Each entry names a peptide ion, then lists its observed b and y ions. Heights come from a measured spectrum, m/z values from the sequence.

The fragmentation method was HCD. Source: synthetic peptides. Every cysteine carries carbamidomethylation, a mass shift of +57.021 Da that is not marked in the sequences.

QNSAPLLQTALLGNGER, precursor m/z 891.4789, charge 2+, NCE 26
175.119[4] [y1], 243.109[20] [b2],
304.162[1] [y2], 330.141[15] [b3],
361.183[7] [y3], 401.178[41] [b4],
475.226[6] [y4], 498.231[1] [b5],
532.247[47] [y5], 586.325[1] [y11²⁺],
611.315[5] [b6], 645.331[27] [y6],
691.394[59] [y13²⁺], 724.399[10] [b7],
726.912[12] [y14²⁺], 758.416[21] [y7],
770.428[3] [y15²⁺], 827.450[2] [y16²⁺],
829.453[21] [y8], 852.457[6] [b8],
930.500[41] [y9], 953.505[2] [b9],
1024.542[3] [b10], 1058.559[53] [y10],
1137.626[4] [b11], 1171.643[30] [y11],
1250.710[5] [b12], 1284.727[6] [y12],
1381.780[100] [y13], 1452.817[8] [y14],
1539.849[8] [y15]

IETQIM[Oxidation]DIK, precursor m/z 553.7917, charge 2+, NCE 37
147.113[45] [y1], 243.134[100] [b2],
260.197[88] [y2], 344.182[5] [b3],
375.224[32] [y3], 472.240[11] [b4],
522.259[62] [y4], 635.343[60] [y5],
763.402[18] [y6], 864.450[73] [y7],
993.492[30] [y8]

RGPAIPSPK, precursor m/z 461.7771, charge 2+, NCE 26
147.113[7] [y1], 214.130[1] [b2],
244.166[86] [y2], 296.682[5] [b6²⁺],
331.198[9] [y3], 340.198[2] [b7²⁺],
382.220[6] [b4], 428.250[25] [y4],
495.304[76] [b5], 592.357[4] [b6],
679.389[100] [b7], 766.446[5] [y8],
776.441[1] [b8]

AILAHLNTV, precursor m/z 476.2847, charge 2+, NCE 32
110.071[33] [imm H], 118.086[35] [y1],
185.128[89] [b2], 219.134[41] [y2],
298.213[12] [b3], 333.177[2] [y3],
369.250[3] [b4], 446.261[4] [y4],
506.309[26] [b5], 583.320[46] [y5],
619.393[25] [b6], 654.357[28] [y6],
733.436[37] [b7], 767.441[100] [y7],
834.483[11] [b8], 880.525[4] [y8]

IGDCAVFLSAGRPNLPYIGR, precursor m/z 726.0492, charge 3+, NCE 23
171.113[4] [b2], 175.119[7] [y1],
286.140[6] [b3], 446.170[7] [b4],
517.208[14] [b5], 571.825[16] [y10²⁺],
605.341[4] [y5], 607.344[25] [y11²⁺],
616.276[19] [b6], 624.314[12] [b12²⁺],
650.860[55] [y12²⁺], 707.402[35] [y13²⁺],
780.936[100] [y14²⁺], 830.470[53] [y15²⁺],
865.989[36] [y16²⁺], 876.428[7] [b8],
929.520[5] [y8], 946.004[18] [y17²⁺],
1003.517[21] [y18²⁺], 1032.028[41] [y19²⁺]